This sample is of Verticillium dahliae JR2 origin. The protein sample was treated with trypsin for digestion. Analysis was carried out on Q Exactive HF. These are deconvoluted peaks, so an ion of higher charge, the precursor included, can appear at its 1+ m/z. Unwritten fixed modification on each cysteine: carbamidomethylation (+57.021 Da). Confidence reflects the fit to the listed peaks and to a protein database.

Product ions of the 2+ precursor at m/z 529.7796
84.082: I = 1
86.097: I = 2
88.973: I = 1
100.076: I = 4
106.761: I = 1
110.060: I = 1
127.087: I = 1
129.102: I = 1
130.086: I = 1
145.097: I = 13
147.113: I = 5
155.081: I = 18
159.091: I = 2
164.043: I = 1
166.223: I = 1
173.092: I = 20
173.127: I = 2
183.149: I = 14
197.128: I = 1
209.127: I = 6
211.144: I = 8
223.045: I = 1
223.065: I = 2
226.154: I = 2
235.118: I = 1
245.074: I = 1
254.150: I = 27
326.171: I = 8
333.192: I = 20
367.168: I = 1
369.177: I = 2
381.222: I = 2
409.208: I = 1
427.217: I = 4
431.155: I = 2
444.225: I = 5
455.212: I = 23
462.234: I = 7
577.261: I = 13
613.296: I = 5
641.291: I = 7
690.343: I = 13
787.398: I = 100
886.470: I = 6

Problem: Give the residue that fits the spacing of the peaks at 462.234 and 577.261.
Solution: Delta = 115.027; match: aspartate (D) (residue mass 115.027).

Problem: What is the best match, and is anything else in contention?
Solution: ATVPIDEWK (prob. 99%)

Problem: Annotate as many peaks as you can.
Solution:
  84.082 Imm-K-NH3
  86.097 Imm-L/I
  129.102 y1-H2O
  130.086 y1-NH3
  145.097 a2
  147.113 y1
  155.081 b2-H2O
  159.091 Imm-W
  173.092 b2
  183.149 int. PI-CO
  197.128 int. VP
  211.144 int. PI
  245.074 int. DE
  254.150 b3-H2O
  326.171 int. PID
  333.192 y2
  431.155 int. DEW
  444.225 y3-H2O
  455.212 int. PIDE
  462.234 y3
  577.261 y4
  641.291 int. PIDEW
  690.343 y5
  787.398 y6
  886.470 y7

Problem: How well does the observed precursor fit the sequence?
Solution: +0.2 ppm, based on a calculated m/z of 529.7795.